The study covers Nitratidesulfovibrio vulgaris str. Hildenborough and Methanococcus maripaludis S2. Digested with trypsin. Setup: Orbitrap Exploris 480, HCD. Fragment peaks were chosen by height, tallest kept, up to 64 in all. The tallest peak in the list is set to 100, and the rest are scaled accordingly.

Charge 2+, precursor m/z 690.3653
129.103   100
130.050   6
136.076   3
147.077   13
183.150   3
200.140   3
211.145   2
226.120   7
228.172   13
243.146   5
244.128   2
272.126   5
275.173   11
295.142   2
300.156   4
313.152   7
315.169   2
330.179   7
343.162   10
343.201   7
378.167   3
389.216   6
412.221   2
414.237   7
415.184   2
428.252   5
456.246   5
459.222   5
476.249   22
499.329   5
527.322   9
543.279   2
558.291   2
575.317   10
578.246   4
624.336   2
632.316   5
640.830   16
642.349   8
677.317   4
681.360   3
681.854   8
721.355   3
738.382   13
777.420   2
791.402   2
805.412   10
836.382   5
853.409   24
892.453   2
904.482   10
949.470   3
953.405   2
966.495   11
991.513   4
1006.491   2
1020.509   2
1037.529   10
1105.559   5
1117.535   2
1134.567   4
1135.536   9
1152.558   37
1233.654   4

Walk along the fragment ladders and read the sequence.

The 2+ precursor at m/z 690.3653 corresponds to a neutral mass of 1378.716 Da.

y ladder (C-terminus first), start = water + proton (19.018):
y1 147.077: +128.059 = Q
y2 275.173: +128.096 = K
y3 389.216: +114.043 = N
y4 476.249: +87.033 = S
y5 575.317: +99.068 = V
y6 738.382: +163.065 = Y
y7 853.409: +115.027 = D
y8 966.495: +113.086 = L/I
y9 1037.529: +71.034 = A
y10 1152.558: +115.029 = D
How far from the last y ion to MH+? 227.17 = a gap, perhaps K + V

b series read N-terminus first; origin at a proton (1.007):
b2 228.172: +227.165 = a gap, perhaps K + V
b3 343.201: +115.029 = D
b4 414.237: +71.036 = A
b5 527.322: +113.085 = L/I
b6 642.349: +115.027 = D
b7 805.412: +163.063 = Y
b8 904.482: +99.070 = V
b9 991.513: +87.031 = S
b10 1105.559: +114.046 = N
b11 1233.654: +128.095 = K
From: last b ion; to: whole peptide (MH+ - H2O); difference: 128.06 = Q

What the steps support is <gap 227.165>DALDYVSNKQ; they leave the rest open. Any L could be I.

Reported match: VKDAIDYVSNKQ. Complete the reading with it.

227.165: VK, 227.163 by calculation
Peptide mass: 1378.709 Da (calculated).

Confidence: 0.99
Interpreted peaks: y1-NH3 = 130.050 | Imm-Y = 136.076 | y1 = 147.077 | b2-NH3 = 211.145 | b2 = 228.172 | int. NK = 243.146 | int. KD = 244.128 | y2 = 275.173 | int. DAI = 300.156 | int. KDA = 315.169 | int. SNK = 330.179 | b3 = 343.201 | int. DYV = 378.167 | y3 = 389.216 | b4 = 414.237 | int. DAID = 415.184 | int. KDAI = 428.252 | y4-NH3 = 459.222 | y4 = 476.249 | a5 = 499.329 | b5 = 527.322 | y5-NH3 = 558.291 | y5 = 575.317 | b6-H2O = 624.336 | y11-NH3^2+ = 632.316 | y11^2+ = 640.830 | b6 = 642.349 | precursor-H2O^2+ = 681.360 | precursor-NH3^2+ = 681.854 | y6-NH3 = 721.355 | y6 = 738.382 | a7 = 777.420 | b7 = 805.412 | y7-NH3 = 836.382 | y7 = 853.409 | b8 = 904.482 | y8-NH3 = 949.470 | y8 = 966.495 | b9 = 991.513 | y9-NH3 = 1020.509 | y9 = 1037.529 | b10 = 1105.559 | y10-NH3 = 1135.536 | y10 = 1152.558 | b11 = 1233.654